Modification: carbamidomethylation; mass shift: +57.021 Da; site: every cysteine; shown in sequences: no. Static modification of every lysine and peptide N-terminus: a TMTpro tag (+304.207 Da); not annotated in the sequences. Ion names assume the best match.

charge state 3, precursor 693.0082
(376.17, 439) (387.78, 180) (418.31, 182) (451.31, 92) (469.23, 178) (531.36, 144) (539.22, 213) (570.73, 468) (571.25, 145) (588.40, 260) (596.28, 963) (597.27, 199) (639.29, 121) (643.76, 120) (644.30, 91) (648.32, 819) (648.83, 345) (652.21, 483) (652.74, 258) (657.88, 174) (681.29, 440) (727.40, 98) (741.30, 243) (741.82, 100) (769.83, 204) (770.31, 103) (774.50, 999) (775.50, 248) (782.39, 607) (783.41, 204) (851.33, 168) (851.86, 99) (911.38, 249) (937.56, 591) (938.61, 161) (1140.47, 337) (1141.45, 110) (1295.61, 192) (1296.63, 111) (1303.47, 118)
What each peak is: y3 +SNR = 376.17 | y4 +Y = 539.22 | y5 +G = 596.28 | y6 +W = 782.39 | y7 +E = 911.38 | y9 +DN = 1140.47 | y9++ = 570.73 | y10 +Y = 1303.47 | y10++ = 652.21 | b1 +I = 418.31 | b2 +L = 531.36 | b3 +G = 588.40 | b4 +W = 774.50 | b4++ = 387.78 | b5 +Y = 937.56 | b5++ = 469.23 | b8 +DNE = 1295.61 | b8++ = 648.32 | b9++ +W = 741.30 | b10++ +G = 769.83 | b11++ +Y = 851.33 | b8-H2O++ = 639.29 | y10-NH3++ or y10-H2O++ = 643.76 | y5 iso1 = 597.27 | b4 iso1 = 775.50 | y6 iso1 = 783.41 | b5 iso1 = 938.61 | y9 iso1 = 1141.45 | b8 iso1 = 1296.63
Candidate: ILGWYDNEWGYSNR (secure, 99%)
Calculated mass: 2076.0026 Da
Matched intensity: 83%
Backbone bonds with an ion: 10 of 13
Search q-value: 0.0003
Protein: NAD-dependent glyceraldehyde-3-phosphate dehydrogenase (KY5_1871c, A0A291Q5A1)
Measured neutral mass: 2076.003 Da
Order not fixed by the main ion series: D6-N7, S12-R14

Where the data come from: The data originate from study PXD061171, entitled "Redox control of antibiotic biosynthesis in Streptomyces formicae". Species: Streptomyces formicae. The sample: material: whole-cell biomass; medium: SFM agar; time: 5 days growth. The proteins underwent trypsin digestion. Instrument: Orbitrap Eclipse (fragmentation by CID). MS2 resolution: low (0.5 m/z tolerance).